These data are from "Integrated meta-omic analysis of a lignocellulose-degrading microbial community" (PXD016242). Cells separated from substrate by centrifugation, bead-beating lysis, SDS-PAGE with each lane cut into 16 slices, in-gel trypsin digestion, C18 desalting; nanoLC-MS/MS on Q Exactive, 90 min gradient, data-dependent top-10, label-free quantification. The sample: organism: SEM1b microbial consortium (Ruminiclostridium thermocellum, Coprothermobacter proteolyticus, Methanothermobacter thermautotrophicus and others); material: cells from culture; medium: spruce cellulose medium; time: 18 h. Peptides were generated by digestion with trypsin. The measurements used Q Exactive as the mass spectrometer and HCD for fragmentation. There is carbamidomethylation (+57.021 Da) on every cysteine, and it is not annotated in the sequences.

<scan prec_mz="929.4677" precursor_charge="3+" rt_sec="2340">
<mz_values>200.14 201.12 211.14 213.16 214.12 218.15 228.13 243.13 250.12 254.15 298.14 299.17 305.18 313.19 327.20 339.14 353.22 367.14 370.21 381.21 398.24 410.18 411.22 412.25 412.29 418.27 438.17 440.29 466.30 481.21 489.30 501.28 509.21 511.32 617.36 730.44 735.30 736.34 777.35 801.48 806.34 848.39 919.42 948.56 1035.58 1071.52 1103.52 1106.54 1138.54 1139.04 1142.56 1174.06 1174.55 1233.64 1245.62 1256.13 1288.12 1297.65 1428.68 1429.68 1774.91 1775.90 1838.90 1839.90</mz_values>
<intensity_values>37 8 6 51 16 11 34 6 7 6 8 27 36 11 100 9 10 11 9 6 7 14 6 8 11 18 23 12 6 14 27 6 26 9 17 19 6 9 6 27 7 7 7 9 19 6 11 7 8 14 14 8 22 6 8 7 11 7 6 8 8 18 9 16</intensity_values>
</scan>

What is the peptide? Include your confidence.
LVNLAAGDGHPAEIMDM[Oxidation]SFALQALSAK (good)

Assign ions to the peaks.
y2 = 218.15, y3 = 305.18, y4 = 418.27, y5 = 489.30, y6 = 617.36, y7 = 730.44, y8 = 801.48, y10 = 1035.58, y12 = 1297.65, y13 = 1428.68, y17 = 1838.90, y22++ = 1138.54, y23++ = 1174.06, b2 = 213.16, b3 = 327.20, b4 = 440.29, b5 = 511.32, b13 = 1245.62, y2-H2O = 200.14, y2-NH3 = 201.12, y12-CH4SO = 1233.64, y17-CH4SO = 1774.91, y22-CH4SO++ = 1106.54, a4 = 412.29, internal VN = 214.12, internal NL = 228.13, internal EI = 243.13, internal PAE = 298.14, internal NLA = 299.17, internal ALQ = 313.19, internal GDGH = 367.14, internal NLAA = 370.21, internal VNLA = 398.24, internal PAEI = 411.22, y22++ M+1 = 1139.04, y23++ M+1 = 1174.55, y13 M+1 = 1429.68, y17 M+1 = 1839.90

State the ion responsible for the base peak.
m/z 327.20 is assigned as b3, that is, the first 3 residues (LVN), charge 1+.

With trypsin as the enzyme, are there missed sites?
The peptide contains none.

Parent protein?
Adenosylhomocysteinase (ahcY, A3DEQ3, Acetivibrio thermocellus), residues 337 to 363.

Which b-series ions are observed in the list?
b2, b3, b4, b5 and b13.